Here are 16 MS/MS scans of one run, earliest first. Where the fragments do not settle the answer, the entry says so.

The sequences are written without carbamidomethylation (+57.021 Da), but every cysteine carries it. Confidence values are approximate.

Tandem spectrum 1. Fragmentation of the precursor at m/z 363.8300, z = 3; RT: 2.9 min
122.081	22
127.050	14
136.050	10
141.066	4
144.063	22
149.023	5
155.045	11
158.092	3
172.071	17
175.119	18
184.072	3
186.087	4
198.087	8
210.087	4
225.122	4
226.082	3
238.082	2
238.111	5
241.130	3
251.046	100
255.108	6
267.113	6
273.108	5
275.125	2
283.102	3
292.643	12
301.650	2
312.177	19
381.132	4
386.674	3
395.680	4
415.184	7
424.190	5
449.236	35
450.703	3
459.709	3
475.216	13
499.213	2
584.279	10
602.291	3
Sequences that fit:
1) GNAGGMH[+15.9949]HHR (weak, 60%)
2) GNAGGM[+15.9949]HHHR (weak, 40%)
Localization is not certain.
From protein: Large ribosomal subunit protein uL15 (Rpl27a, P14115)
Fragment annotation for the first candidate: 155.05: b(2)-NH3+, 158.09: y(1)-NH3+, 172.07: b(2)+, 175.12: y(1)+, 186.09: int(AGG), 225.12: y(3)++, 226.08: b(3)-NH3+, 283.10: b(4)-NH3+, 301.65: y(4)++, 312.18: y(2)+, 395.68: y(6)++, 424.19: y(7)++, 449.24: y(3)+, 459.71: y(8)++, 584.28: y(4)-H2O+, 602.29: y(4)+

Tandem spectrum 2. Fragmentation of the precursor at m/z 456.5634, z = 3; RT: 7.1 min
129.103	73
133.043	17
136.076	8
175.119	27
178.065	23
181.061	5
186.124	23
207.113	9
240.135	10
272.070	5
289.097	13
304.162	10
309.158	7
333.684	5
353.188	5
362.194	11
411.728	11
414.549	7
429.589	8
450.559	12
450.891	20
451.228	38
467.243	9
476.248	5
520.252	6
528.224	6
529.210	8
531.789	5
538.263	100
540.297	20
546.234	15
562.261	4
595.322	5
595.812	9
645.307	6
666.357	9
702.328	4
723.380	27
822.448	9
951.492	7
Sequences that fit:
1) CQKEVGKSFER (very strong, 99%)
From protein: Nonsense-mediated mRNA decay factor SMG5 (Smg5, Q6ZPY2)
Fragment annotation: 133.04: a(1)+, 175.12: y(1)+, 186.12: int(GK), 272.07: b(2)-NH3+, 289.10: b(2)+, 304.16: y(2)+, 333.68: y(5)++, 353.19: y(6)-H2O++, 362.19: y(6)++, 411.73: y(7)++, 450.56: p-H2O+++, 450.89: p-NH3+++, 451.23: y(3)+, 467.24: y(8)-H2O++, 476.25: y(8)++, 520.25: y(4)-H2O+, 528.22: b(4)-H2O+, 529.21: b(4)-NH3+, 531.79: y(9)-NH3++, 538.26: y(4)+, 540.30: y(9)++, 546.23: b(4)+, 595.32: y(10)-H2O++, 595.81: y(10)-NH3++, 645.31: b(5)+, 666.36: y(5)+, 702.33: b(6)+, 723.38: y(6)+, 822.45: y(7)+, 951.49: y(8)+

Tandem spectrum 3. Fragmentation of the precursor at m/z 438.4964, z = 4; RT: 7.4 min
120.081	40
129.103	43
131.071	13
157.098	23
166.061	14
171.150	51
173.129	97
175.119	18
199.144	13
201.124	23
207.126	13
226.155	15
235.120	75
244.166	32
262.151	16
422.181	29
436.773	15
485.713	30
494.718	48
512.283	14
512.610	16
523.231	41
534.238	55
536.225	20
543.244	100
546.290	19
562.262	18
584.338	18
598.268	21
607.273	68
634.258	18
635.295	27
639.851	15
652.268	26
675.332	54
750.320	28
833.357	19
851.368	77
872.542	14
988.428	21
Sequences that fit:
1) VVQEQGTHPKFQKPK (strong, 90%)
From protein: Myosin-9 (Myh9, Q8VDD5)
Fragment annotation: 120.08: imm(F), 129.10: y(1)-H2O+, 171.15: a(2)+, 199.14: b(2)+, 226.16: y(2)-H2O+, 244.17: y(2)+, 436.77: y(7)++, 584.34: y(10)++, 639.85: y(11)-NH3++, 872.54: y(7)+

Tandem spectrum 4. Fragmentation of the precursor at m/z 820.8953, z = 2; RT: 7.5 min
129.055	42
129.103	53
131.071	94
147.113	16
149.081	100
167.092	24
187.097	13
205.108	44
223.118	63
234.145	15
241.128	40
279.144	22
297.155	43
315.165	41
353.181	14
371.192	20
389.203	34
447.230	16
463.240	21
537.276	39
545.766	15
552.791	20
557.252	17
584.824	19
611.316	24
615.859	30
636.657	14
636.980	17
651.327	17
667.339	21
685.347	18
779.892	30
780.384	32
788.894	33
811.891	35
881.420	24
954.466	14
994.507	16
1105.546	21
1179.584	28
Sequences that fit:
1) EGM[+15.9949]KGQLTEASSATSK (moderate, 80%)
2) EGKM[+15.9949]GQLTEASSATSK (very weak, 10%)
The peaks leave doubt about the order of one residue pair.
Fragment annotation for the first candidate: 129.10: y(1)-H2O+, 147.11: y(1)+, 234.15: y(2)+, 389.20: y(4)-NH3+, 651.33: y(7)+, 780.38: y(8)+, 788.89: p-CH4SO++, 811.89: p-H2O++, 881.42: y(9)+, 994.51: y(10)+, 1105.55: y(11)-NH3+, 1179.58: y(12)+

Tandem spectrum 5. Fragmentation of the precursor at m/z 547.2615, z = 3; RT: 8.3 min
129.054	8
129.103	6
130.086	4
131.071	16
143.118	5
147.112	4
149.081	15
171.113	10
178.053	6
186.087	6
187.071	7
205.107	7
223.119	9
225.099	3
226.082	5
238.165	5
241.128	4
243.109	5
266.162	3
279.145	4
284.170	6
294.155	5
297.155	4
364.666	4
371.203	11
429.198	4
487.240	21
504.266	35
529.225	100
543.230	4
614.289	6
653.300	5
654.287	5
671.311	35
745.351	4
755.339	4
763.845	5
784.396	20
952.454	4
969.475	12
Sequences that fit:
1) LGEENQGQLGNESHK (very strong, 99%)
From protein: RIKEN cDNA 4930407I10 gene (4930407I10Rik, D3Z5T8)
Fragment annotation: 129.10: y(1)-H2O+, 130.09: y(1)-NH3+, 143.12: a(2)+, 147.11: y(1)+, 171.11: b(2)+, 266.16: y(2)-H2O+, 284.17: y(2)+, 371.20: y(3)+, 429.20: b(4)+, 614.29: y(5)+, 654.29: y(6)-NH3+, 755.34: y(14)-NH3++, 763.85: y(14)++, 784.40: y(7)+, 969.48: b(9)+

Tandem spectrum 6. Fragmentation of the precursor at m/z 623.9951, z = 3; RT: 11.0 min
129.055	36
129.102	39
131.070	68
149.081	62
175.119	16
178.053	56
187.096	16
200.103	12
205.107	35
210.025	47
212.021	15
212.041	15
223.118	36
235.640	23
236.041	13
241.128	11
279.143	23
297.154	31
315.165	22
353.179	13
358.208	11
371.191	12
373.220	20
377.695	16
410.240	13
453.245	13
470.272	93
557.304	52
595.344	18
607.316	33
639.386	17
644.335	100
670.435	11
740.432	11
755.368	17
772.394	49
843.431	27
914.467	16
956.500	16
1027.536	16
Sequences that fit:
1) AKGTPALTSEAAQSSPPTR (very strong, 99%)
From protein: Ras-associating and dilute domain-containing protein (Radil, Q69Z89)
Fragment annotation: 175.12: y(1)+, 200.10: int(AQ), 235.64: y(4)++, 358.21: b(4)+, 373.22: y(3)+, 377.70: y(7)-H2O++, 453.25: y(4)-NH3+, 470.27: y(4)+, 557.30: y(5)+, 639.39: b(7)+, 644.34: y(6)+, 740.43: b(8)+, 755.37: y(7)-NH3+, 772.39: y(7)+, 843.43: y(8)+, 914.47: y(9)+, 956.50: b(10)+, 1027.54: b(11)+

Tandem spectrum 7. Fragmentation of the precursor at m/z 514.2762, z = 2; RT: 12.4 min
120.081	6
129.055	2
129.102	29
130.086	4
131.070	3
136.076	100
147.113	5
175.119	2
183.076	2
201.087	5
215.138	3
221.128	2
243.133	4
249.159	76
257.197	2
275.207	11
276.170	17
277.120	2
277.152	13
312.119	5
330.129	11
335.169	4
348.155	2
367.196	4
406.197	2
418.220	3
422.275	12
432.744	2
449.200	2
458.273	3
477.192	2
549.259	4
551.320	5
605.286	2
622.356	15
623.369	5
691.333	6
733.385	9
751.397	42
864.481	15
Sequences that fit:
1) YLEAEFKK (very strong, 99%)
From protein: Nonsense-mediated mRNA decay factor SMG5 (Smg5, Q6ZPY2)
Fragment annotation: 120.08: imm(F), 129.10: y(1)-H2O+, 130.09: y(1)-NH3+, 136.08: imm(Y), 147.11: y(1)+, 183.08: int(EA-H2O), 201.09: int(EA), 215.14: int(LE-CO), 243.13: int(LE), 249.16: a(2)+, 257.20: y(2)-H2O+, 275.21: y(2)+, 276.17: int(FK), 277.12: int(EF), 277.15: b(2)+, 312.12: int(EAE-H2O), 330.13: int(EAE), 348.16: int(AEF), 367.20: y(6)-H2O++, 406.20: b(3)+, 422.28: y(3)+, 432.74: y(7)++, 551.32: y(4)+, 622.36: y(5)+, 733.39: y(6)-H2O+, 751.40: y(6)+, 864.48: y(7)+

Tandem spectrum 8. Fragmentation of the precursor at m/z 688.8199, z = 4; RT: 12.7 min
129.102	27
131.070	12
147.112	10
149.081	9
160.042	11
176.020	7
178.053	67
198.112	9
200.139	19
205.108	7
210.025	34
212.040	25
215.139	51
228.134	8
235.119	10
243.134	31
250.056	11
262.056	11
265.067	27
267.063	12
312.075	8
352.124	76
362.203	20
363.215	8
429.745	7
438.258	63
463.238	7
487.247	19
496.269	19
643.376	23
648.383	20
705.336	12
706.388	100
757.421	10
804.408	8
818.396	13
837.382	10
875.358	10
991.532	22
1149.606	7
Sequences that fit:
1) IESYQEHETPGNSMGTPHNPAISQK (strong, 90%)
From protein: RIKEN cDNA 4930407I10 gene (4930407I10Rik, D3Z5T8)
Fragment annotation: 129.10: y(1)-H2O+, 147.11: y(1)+, 215.14: a(2)+, 243.13: b(2)+, 362.20: y(3)+, 496.27: y(9)++, 643.38: y(6)+, 757.42: y(7)+, 818.40: y(16)++, 837.38: y(23)+++, 991.53: y(9)+, 1149.61: y(11)+

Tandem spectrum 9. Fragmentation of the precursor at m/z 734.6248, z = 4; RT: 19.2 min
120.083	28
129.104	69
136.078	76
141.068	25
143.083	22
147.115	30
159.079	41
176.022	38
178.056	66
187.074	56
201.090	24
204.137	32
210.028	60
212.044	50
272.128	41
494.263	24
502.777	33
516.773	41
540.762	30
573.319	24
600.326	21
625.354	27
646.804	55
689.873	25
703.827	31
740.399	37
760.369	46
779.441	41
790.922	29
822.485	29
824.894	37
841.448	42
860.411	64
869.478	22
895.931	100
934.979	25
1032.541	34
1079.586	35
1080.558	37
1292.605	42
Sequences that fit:
1) FKHLATGNYLAAELNPDYRDAQNEGK (strong, 90%)
From protein: Inositol 1,4,5-trisphosphate-gated calcium channel ITPR2 (Itpr2, Q9Z329)
Fragment annotation: 120.08: imm(F), 129.10: y(1)-H2O+, 136.08: imm(Y), 141.07: int(TG-H2O), 143.08: int(AA), 147.12: y(1)+, 159.08: int(TG), 187.07: int(DA), 201.09: int(AE), 204.14: y(2)+, 272.13: int(AAE), 516.77: b(9)++, 540.76: y(9)++, 573.32: b(10)++, 600.33: b(11)-NH3++, 646.80: y(11)++, 703.83: y(12)++, 760.37: y(13)++, 824.89: y(14)++, 860.41: y(15)++, 869.48: b(8)+, 895.93: y(16)++, 1032.54: b(9)+, 1292.61: y(11)+

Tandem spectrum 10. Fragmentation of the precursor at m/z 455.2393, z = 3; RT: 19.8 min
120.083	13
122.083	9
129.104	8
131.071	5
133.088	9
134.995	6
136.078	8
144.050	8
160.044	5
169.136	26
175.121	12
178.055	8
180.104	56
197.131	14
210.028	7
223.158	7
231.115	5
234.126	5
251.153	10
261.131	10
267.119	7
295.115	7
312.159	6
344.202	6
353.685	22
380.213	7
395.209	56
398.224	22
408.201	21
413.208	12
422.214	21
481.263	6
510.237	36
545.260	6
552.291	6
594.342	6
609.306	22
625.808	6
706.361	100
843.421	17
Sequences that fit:
1) LM[+15.9949]FLHPVDYGR (strong, 90%)
From protein: Nonsense-mediated mRNA decay factor SMG5 (Smg5, Q6ZPY2)
Fragment annotation: 120.08: imm(F), 136.08: imm(Y), 175.12: y(1)+, 197.13: b(2)-CH4SO+, 223.16: int(LH-CO), 251.15: int(LH), 261.13: b(2)+, 267.12: int(M[+15.9949]F-CO), 295.12: int(M[+15.9949]F), 312.16: int(PVD), 344.20: b(3)-CH4SO+, 353.69: y(6)++, 395.21: y(3)+, 398.22: int(FLH), 408.20: b(3)+, 413.21: y(7)-H2O++, 422.21: y(7)++, 510.24: y(4)+, 545.26: int(M[+15.9949]FLH), 552.29: y(9)++, 609.31: y(5)+, 625.81: y(10)++, 706.36: y(6)+, 843.42: y(7)+

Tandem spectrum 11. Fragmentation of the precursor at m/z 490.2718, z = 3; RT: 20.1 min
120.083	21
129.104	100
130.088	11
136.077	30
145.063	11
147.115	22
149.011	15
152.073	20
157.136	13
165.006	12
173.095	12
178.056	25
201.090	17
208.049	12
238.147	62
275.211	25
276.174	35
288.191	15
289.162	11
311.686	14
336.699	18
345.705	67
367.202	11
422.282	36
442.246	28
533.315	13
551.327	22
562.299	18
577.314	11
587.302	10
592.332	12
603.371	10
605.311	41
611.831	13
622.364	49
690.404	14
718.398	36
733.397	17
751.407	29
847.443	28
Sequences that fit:
1) DGIRYLEAEFKK (strong, 90%)
From protein: Nonsense-mediated mRNA decay factor SMG5 (Smg5, Q6ZPY2)
Fragment annotation: 120.08: imm(F), 129.10: y(1)-H2O+, 130.09: y(1)-NH3+, 136.08: imm(Y), 145.06: a(2)+, 147.12: y(1)+, 173.10: int(EA-CO), 201.09: int(EA), 275.21: y(2)+, 276.17: int(FK), 311.69: y(5)++, 367.20: y(6)-H2O++, 422.28: y(3)+, 442.25: b(4)+, 533.32: y(4)-H2O+, 551.33: y(4)+, 577.31: a(5)+, 587.30: b(5)-H2O+, 592.33: y(9)++, 605.31: b(5)+, 622.36: y(5)+, 690.40: a(6)+, 718.40: b(6)+, 733.40: y(6)-H2O+, 751.41: y(6)+, 847.44: b(7)+

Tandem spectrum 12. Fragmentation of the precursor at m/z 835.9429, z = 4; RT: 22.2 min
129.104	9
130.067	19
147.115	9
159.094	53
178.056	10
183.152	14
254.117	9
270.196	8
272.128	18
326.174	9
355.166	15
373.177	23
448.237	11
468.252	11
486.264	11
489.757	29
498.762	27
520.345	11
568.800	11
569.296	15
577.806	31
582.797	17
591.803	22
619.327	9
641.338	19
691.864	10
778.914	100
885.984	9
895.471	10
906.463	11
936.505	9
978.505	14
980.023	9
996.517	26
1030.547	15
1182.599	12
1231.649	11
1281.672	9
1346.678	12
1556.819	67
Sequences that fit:
1) LRHLCTNTWVTSTTIPIDTEEERPVMLK (strong, 90%)
From protein: Inositol 1,4,5-trisphosphate-gated calcium channel ITPR2 (Itpr2, Q9Z329)
Fragment annotation: 129.10: y(1)-H2O+, 147.12: y(1)+, 159.09: imm(W), 270.20: b(2)+, 326.17: int(PID), 448.24: b(7)++, 489.76: b(8)-H2O++, 498.76: b(8)++, 520.35: b(4)+, 582.80: b(9)-H2O++, 591.80: b(9)++, 641.34: b(10)++, 691.86: b(11)++, 778.91: y(13)++, 885.98: y(15)++, 895.47: b(7)+, 936.51: y(16)++, 978.51: b(8)-H2O+, 980.02: y(17)++, 996.52: b(8)+, 1030.55: y(18)++, 1182.60: b(9)+, 1231.65: y(10)+, 1281.67: b(10)+, 1346.68: y(11)+, 1556.82: y(13)+

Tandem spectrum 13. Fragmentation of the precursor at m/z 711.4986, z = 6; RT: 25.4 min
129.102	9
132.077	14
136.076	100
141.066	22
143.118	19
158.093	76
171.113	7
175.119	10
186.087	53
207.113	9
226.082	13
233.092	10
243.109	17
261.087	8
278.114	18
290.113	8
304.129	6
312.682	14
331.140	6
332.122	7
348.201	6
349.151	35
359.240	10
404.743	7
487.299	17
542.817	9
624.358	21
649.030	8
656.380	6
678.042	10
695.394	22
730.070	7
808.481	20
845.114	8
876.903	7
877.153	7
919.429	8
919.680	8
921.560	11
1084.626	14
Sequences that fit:
1) NAYNQGLECDHGDEEGGDDGVSPKDVGHNIYILAHQLAR (strong, 90%)
From protein: Inositol 1,4,5-trisphosphate-gated calcium channel ITPR2 (Itpr2, Q9Z329)
Fragment annotation: 136.08: imm(Y), 143.12: int(GL-CO), 158.09: a(2)+, 171.11: int(GL), 175.12: y(1)+, 186.09: b(2)+, 243.11: int(NQ), 278.11: int(YN), 312.68: y(5)++, 331.14: b(3)-H2O+, 332.12: b(3)-NH3+, 348.20: y(6)++, 349.15: b(3)+, 359.24: y(3)+, 404.74: y(7)++, 487.30: y(4)+, 542.82: y(9)++, 624.36: y(5)+, 649.03: y(17)+++, 656.38: y(11)++, 678.04: y(18)+++, 695.39: y(6)+, 730.07: y(20)+++, 808.48: y(7)+, 921.56: y(8)+, 1084.63: y(9)+

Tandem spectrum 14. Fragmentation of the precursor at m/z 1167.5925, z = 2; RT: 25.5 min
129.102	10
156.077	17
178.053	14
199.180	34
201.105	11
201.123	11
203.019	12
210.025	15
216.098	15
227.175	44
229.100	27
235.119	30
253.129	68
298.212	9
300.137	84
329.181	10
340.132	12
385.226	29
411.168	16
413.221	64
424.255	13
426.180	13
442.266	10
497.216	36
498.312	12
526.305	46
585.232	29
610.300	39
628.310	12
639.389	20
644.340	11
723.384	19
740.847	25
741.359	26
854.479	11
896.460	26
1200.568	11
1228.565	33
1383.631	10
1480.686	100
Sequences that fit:
1) LLSQPMALPPCTEPTFQGLPH (strong, 90%)
From protein: Uncharacterized protein C1orf50 homolog (Q5EBG8)
Fragment annotation: 156.08: y(1)+, 199.18: a(2)+, 227.18: b(2)+, 235.12: y(2)-H2O+, 253.13: y(2)+, 300.14: int(PMA), 329.18: int(LSQ), 413.22: int(PMAL), 424.26: b(4)-H2O+, 442.27: b(4)+, 585.23: int(PPCTE), 644.34: int(PTFQGL), 723.38: b(7)-H2O+, 740.85: y(13)++, 854.48: b(8)+, 896.46: y(8)+, 1383.63: y(12)+, 1480.69: y(13)+

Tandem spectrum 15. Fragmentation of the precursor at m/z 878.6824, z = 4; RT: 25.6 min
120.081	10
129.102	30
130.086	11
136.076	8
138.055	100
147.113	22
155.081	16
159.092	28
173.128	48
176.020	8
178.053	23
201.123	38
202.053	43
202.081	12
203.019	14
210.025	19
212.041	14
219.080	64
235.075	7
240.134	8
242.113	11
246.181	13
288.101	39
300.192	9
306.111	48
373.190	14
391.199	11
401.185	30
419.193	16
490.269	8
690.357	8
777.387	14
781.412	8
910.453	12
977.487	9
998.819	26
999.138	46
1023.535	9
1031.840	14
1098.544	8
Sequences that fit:
1) AM[+15.9949]SLVSNEGDSEQNEIRNLQEKLESTM[+15.9949]SLVK (strong, 90%)
From protein: Inositol 1,4,5-trisphosphate-gated calcium channel ITPR2 (Itpr2, Q9Z329)
Fragment annotation: 129.10: y(1)-H2O+, 130.09: y(1)-NH3+, 147.11: y(1)+, 155.08: b(2)-CH4SO+, 219.08: b(2)+, 242.11: b(3)-CH4SO+, 246.18: y(2)+, 288.10: b(3)-H2O+, 300.19: int(SLV), 306.11: b(3)+, 391.20: a(4)+, 401.19: b(4)-H2O+, 419.19: b(4)+, 781.41: y(7)+, 910.45: y(8)+, 998.82: y(26)+++, 1023.54: y(9)+, 1031.84: y(27)+++, 1098.54: y(29)+++

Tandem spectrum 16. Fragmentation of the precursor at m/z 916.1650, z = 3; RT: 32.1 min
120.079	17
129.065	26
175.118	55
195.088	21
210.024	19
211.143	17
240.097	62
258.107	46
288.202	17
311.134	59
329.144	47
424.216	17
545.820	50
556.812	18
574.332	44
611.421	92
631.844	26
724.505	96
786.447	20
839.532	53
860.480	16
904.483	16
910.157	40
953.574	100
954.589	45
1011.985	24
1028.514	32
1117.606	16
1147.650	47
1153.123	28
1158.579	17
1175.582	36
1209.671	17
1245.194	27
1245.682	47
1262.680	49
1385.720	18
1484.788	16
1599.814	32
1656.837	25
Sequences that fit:
1) EQALALMRDFPLVDGHNDLPLLLR (very strong, 99%)
From protein: Dipeptidase 3 (Dpep3, Q9DA79)
Fragment annotation: 120.08: imm(F), 175.12: y(1)+, 195.09: int(GH), 211.14: int(PL), 240.10: b(2)-H2O+, 258.11: b(2)+, 288.20: y(2)+, 311.13: b(3)-H2O+, 329.14: b(3)+, 424.22: b(4)-H2O+, 545.82: y(9)++, 574.33: y(10)++, 611.42: y(5)+, 631.84: y(11)++, 724.51: y(6)+, 786.45: y(14)++, 839.53: y(7)+, 910.16: p-H2O+++, 953.57: y(8)+, 1011.99: b(18)++, 1028.51: b(9)+, 1117.61: y(19)++, 1147.65: y(10)+, 1153.12: y(20)++, 1175.58: b(10)+, 1209.67: y(21)++, 1245.19: y(22)++, 1262.68: y(11)+, 1385.72: b(12)+, 1484.79: b(13)+, 1599.81: b(14)+, 1656.84: b(15)+

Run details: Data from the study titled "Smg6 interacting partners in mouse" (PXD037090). The analysed material came from Mus musculus. Adult mouse testis lysate in nondenaturing buffer; IP with anti-SMG6, anti-SMG7 or rabbit IgG on Dynabeads Protein G; washed; nanoLC (C18, 30 min gradient) Orbitrap MS with HCD data-dependent acquisition. The sample: material: testis lysate; treatment: immunoprecipitation with anti-SMG7. The protease used was trypsin. MS instrument: LTQ Orbitrap Elite | fragmentation: HCD.